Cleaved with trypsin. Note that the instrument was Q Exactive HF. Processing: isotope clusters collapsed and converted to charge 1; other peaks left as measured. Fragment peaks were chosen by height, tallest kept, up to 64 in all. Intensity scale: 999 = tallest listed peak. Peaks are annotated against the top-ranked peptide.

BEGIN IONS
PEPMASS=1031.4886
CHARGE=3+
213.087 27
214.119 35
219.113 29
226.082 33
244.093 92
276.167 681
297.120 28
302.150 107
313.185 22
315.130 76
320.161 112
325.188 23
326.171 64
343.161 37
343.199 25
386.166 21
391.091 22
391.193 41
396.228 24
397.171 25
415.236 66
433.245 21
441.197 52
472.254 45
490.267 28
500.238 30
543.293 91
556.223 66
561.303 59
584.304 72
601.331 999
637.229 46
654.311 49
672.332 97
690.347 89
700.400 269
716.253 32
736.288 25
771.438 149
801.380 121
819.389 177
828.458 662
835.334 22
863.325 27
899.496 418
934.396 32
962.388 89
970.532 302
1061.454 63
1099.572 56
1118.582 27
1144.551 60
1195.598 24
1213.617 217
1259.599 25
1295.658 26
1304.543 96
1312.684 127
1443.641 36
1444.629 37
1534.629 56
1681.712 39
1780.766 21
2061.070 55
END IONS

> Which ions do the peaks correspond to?
- y2+ +TR, 276.17
- y3+ +D, 391.19
- y5+ +PL, 601.33
- y6+ +V, 700.40
- y7+ +A, 771.44
- y8+ +G, 828.46
- y9+ +A, 899.50
- y10+ +A, 970.53
- y11+ +E, 1099.57
- y12+ +N, 1213.62
- y13+ +V, 1312.68
- b2+ +AF, 219.11
- b3+ +T, 320.16
- b4+ +L, 433.25
- b5+ +G, 490.27
- b6+ +A, 561.30
- b7+ +E, 690.35
- b8+ +E, 819.39
- b11+ +PDI, 1144.55
- b14+ +DDC[Carbamidomethyl], 1534.63
- b15+ +F, 1681.71
- b16+ +V, 1780.77
- y5-NH3+, 584.30
- y12-H2O+, 1195.60
- y13-NH3+, 1295.66
- b3-H2O+, 302.15
- b4-H2O+, 415.24
- b5-H2O+, 472.25
- b6-H2O+, 543.29
- b7-H2O+, 672.33
- b8-H2O+, 801.38
- int. PD, 213.09
- int. VN, 214.12
- int. NE-H2O, 226.08
- int. NE, 244.09
- int. NEA-H2O, 297.12
- int. VVN, 313.19
- int. NEA, 315.13
- int. GAVP, 325.19
- int. PDI, 326.17
- int. VNE, 343.16
- int. TLGA, 343.20
- int. NEAA, 386.17
- int. DDC[Carbamidomethyl], 391.09
- int. PDID, 441.20
- int. PDIDD, 556.22
- int. PDIDDC[Carbamidomethyl], 716.25

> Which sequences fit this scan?
AFTLGAEEPDIDDC[Carbamidomethyl]FVVNEAAGAVPLDTR
Probability correct: 0.99

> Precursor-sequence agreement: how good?
Theoretical m/z 1031.4888; mass error -0.2 ppm.

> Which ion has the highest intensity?
m/z: 601.331 | Ion: y5+ | Description: the last 5 residues (PLDTR), charge 1+

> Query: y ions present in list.
y2, y3, y5, y6, y7, y8, y9, y10, y11, y12 and y13.

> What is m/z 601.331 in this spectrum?
For m/z 601.331, the assignment is y5+: the last 5 residues (PLDTR), charge 1+.